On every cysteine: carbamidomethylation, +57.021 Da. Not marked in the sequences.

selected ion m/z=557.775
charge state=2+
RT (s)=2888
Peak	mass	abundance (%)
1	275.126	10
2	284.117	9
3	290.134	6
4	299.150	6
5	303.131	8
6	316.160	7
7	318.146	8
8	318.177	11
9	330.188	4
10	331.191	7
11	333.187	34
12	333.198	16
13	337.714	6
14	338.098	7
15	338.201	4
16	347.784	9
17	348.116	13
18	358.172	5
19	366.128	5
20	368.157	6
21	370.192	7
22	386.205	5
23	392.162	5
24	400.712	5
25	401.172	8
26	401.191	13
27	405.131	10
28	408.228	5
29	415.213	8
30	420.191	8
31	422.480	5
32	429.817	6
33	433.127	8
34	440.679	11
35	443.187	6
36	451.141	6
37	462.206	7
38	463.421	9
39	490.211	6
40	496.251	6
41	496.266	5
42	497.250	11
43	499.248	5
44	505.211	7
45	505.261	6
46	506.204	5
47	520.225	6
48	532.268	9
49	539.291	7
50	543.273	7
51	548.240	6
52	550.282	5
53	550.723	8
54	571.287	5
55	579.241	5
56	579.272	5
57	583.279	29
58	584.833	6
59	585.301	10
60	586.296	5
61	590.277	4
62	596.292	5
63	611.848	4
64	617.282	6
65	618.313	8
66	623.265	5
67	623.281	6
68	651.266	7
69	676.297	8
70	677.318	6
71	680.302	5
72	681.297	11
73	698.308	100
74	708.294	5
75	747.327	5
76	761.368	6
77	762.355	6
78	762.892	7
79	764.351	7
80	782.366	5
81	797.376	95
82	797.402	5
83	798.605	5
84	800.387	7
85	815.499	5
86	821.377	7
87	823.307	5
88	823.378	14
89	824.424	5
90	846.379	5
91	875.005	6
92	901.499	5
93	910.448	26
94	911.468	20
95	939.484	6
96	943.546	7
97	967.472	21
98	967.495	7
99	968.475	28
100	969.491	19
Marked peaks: 333.187: y2 +WK | 496.251: y3 +Y | 583.279: y4 +S | 698.308: y5 +D | 797.376: y6 +V | 910.448: y7 +I | 967.495: y8 +G | 318.177: b3 +FGI | 532.268: b5 +VD | 782.366: b7 +SY | 316.160: y2-NH3 | 680.302: y5-H2O | 764.351: b7-H2O | 348.116: internal DSY-H2O | 366.128: internal DSY | 415.213: internal IVDS
Putative peptide: FGIVDSYWK, probability 0.99
Explained intensity: 37%
Cleavages seen: 7 of 8
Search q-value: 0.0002
Neutral mass: 1113.535 Da
Order taken from the database: W8-K9

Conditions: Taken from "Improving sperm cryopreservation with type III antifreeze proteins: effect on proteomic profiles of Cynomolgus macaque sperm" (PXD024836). Recorded for this sample: organism: Macaca fascicularis; material: sperm. Protease used: trypsin. Spectra from timsTOF Pro.